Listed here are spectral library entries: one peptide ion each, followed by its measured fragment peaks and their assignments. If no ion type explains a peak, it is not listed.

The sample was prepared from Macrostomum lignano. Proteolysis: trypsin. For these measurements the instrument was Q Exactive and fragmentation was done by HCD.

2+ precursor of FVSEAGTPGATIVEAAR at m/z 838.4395
120.081 ... 0.32 [imm F]
175.119 ... 0.10 [y1]
187.108 ... 0.02 [internal VS]
189.087 ... 0.03 [internal SE-28]
199.072 ... 0.02 [internal SE-18]
217.082 ... 0.12 [internal SE]
219.150 ... 0.25 [a2]
226.119 ... 0.03 [internal PGA]
247.144 ... 0.19 [b2]
270.108 ... 0.02 [internal SEA-18]
288.119 ... 0.13 [internal SEA]
316.166 ... 0.03 [b3-18]
317.194 ... 0.10 [y3]
334.176 ... 0.07 [b3]
492.778 ... 0.07 [y10^2]
534.298 ... 0.02 [y11-18^2]
545.305 ... 0.02 [y5]
674.314 ... 0.02 [b7-18]
759.436 ... 0.07 [y7]
887.492 ... 0.08 [y9]
984.549 ... 1.00 [y10]
1085.596 ... 0.09 [y11]
1124.602 ... 0.02 [y12-18]
1142.618 ... 0.31 [y12]
1213.653 ... 0.12 [y13]
1342.709 ... 0.02 [y14]
1429.724 ... 0.09 [y15]
Reliability: 0.99

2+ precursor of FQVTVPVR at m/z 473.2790
101.071 ... 0.01 [imm Q]
120.081 ... 1.00 [imm F]
158.092 ... 0.01 [y1-17]
169.133 ... 0.03 [internal VP-28]
173.128 ... 0.02 [internal VT-28]
175.119 ... 0.12 [y1]
183.113 ... 0.03 [internal VT-18]
197.128 ... 0.04 [internal VP]
200.139 ... 0.02 [internal QV-28]
201.123 ... 0.02 [internal VT]
228.134 ... 0.01 [internal QV]
248.139 ... 0.03 [a2]
257.160 ... 0.01 [y2-17]
259.107 ... 0.14 [b2-17]
276.134 ... 0.33 [b2]
354.213 ... 0.17 [y3-17]
371.239 ... 0.16 [y3]
375.202 ... 0.01 [b3]
390.739 ... 0.05 [y7-18^2]
453.281 ... 0.01 [y4-17]
470.308 ... 0.06 [y4]
571.355 ... 0.32 [y5]
652.413 ... 0.02 [y6-18]
670.423 ... 0.54 [y6]
781.455 ... 0.11 [y7-17]
798.482 ... 0.03 [y7]
Reliability: 0.99

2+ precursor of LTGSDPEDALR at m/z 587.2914
102.055 ... 0.02 [imm E]
131.082 ... 0.03 [internal TG-28]
159.077 ... 0.11 [internal TG]
175.119 ... 0.18 [y1]
187.144 ... 0.44 [a2]
197.129 ... 0.09 [b2-18]
215.139 ... 0.24 [b2]
254.150 ... 0.06 [b3-18]
288.203 ... 0.03 [y2]
342.129 ... 0.02 [internal DPE]
350.686 ... 0.11 [y6^2]
359.240 ... 0.18 [y3]
361.135 ... 0.08 [internal TGSD]
408.201 ... 0.07 [y7^2]
474.217 ... 0.02 [b5]
474.267 ... 0.10 [y4]
603.310 ... 0.03 [y5]
700.364 ... 1.00 [y6]
815.397 ... 0.14 [y7]
902.419 ... 0.07 [y8]
959.443 ... 0.38 [y9]
1060.491 ... 0.09 [y10]
Reliability: 0.99

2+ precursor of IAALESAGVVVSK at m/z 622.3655
102.056 ... 0.21 [imm E]
129.103 ... 0.46 [y1-18]
130.086 ... 0.24 [y1-17]
147.113 ... 0.32 [y1]
157.134 ... 0.67 [a2]
185.129 ... 1.00 [b2]
234.145 ... 0.18 [y2]
256.166 ... 0.74 [b3]
333.214 ... 0.17 [y3]
432.283 ... 0.24 [y4]
588.371 ... 0.15 [y6]
659.408 ... 0.09 [y7]
746.442 ... 0.27 [y8]
875.484 ... 0.32 [y9]
988.569 ... 0.15 [y10]
1059.605 ... 0.13 [y11]
1130.641 ... 0.11 [y12]
Reliability: 0.99